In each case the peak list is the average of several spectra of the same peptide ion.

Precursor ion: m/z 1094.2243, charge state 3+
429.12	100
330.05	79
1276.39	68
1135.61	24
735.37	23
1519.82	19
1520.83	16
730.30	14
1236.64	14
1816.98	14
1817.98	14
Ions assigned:
y(12) 1135.61
y(13) 1236.64
y(16) 1519.82
y(19) 1816.98
y(27)^2+ 1276.39
b(3) 330.05
b(4) 429.12
b(7) 730.30
y(16) isotope 1520.83
y(19) isotope 1817.98
Best candidate: [Acetyl]-ATDVAETPAPLVDAAPEAPADTPAAPAVDAKPAK (60%); alternatively none of these (40%)

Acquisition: Organism of origin: Zea mays. Fragmentation mode: HCD. Fragment masses are of low resolution, good to about 0.5 m/z.